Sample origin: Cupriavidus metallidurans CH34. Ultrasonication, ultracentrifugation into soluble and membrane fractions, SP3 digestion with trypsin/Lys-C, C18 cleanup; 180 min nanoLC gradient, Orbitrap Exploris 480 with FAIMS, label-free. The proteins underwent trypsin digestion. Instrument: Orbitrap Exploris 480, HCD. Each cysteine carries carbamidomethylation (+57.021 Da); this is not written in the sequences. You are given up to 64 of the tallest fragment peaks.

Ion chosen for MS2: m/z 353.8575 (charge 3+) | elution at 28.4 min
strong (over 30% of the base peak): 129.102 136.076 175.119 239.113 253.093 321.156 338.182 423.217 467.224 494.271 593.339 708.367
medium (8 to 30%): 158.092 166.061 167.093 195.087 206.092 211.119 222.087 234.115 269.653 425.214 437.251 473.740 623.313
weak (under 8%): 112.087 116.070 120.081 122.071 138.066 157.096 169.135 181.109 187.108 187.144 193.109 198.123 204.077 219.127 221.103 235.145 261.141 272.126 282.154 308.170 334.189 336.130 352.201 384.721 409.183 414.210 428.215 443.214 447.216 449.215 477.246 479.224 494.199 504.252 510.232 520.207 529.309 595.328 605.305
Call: LTHDVGVYR
Estimated confidence: secure
Mods: none | Monoisotopic mass: 1058.5509 Da | Protein: Enzyme (Rmet_4770, Q1LDZ4) | Residues: 280-288 | Cleavage: one end was not made by the enzyme
Peak assignments: 112.087 imm. R-NH3 | 129.102 int VG-CO | 136.076 imm. Y | 157.096 int VG | 158.092 y1-NH3+ | 175.119 y1+ | 187.144 a2+ | 211.119 int TH-CO | 219.127 y3++ | 221.103 int TH-H2O | 234.115 b4++ | 239.113 int TH | 253.093 int HD | 272.126 int DVG | 321.156 y2-NH3+ | 334.189 b3-H2O+ | 338.182 y2+ | 352.201 b3+ | 409.183 int HDVG | 414.210 y7-H2O++ | 423.217 y7++ | 437.251 y3+ | 449.215 b4-H2O+ | 467.224 b4+ | 473.740 y8++ | 477.246 y4-NH3+ | 494.271 y4+ | 593.339 y5+ | 605.305 b6-H2O+ | 623.313 b6+ | 708.367 y6+